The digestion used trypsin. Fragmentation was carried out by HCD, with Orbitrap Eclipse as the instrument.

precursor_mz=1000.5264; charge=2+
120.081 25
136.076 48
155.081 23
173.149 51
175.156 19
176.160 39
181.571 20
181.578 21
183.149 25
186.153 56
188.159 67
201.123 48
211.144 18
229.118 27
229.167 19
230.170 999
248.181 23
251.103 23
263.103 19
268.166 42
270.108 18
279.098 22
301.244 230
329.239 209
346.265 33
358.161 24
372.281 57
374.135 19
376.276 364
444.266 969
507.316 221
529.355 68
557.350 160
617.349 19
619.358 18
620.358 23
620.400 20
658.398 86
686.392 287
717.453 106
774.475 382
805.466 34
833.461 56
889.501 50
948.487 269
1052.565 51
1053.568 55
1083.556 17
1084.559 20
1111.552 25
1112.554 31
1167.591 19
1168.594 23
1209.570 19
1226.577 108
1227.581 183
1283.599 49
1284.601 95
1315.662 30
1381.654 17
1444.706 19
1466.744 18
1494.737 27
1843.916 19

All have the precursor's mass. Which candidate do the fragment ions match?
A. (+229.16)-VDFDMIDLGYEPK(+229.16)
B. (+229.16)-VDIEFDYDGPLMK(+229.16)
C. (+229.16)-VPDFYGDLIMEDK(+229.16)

Candidate B: (+229.16)-VDIEFDYDGPLMK(+229.16). Tally of matched b and y ions: 3 for A, 17 for B and 2 for C.

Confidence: high, 99%
Fragment assignments: 120.081: Imm-F, 136.076: Imm-Y, 155.081: internal GP, 183.149: internal PL-CO, 201.123: internal DI-CO, 211.144: internal PL, 229.118: internal DI, 230.170: whole tag, 251.103: internal DY-CO, 263.103: internal FD, 268.166: internal GPL, 270.108: internal DGP, 279.098: internal DY, 301.244: a1, 329.239: b1, 358.161: internal DIE, 376.276: y1, 444.266: b2, 507.316: y2, 529.355: a3, 557.350: b3, 620.400: y3, 658.398: a4, 686.392: b4, 717.453: y4, 774.475: y5, 805.466: a5, 833.461: b5, 889.501: y6, 948.487: b6, 1052.565: y7, 1053.568: y7 13C, 1083.556: a7, 1084.559: a7 13C, 1111.552: b7, 1112.554: b7 13C, 1167.591: y8, 1168.594: y8 13C, 1226.577: b8, 1283.599: b9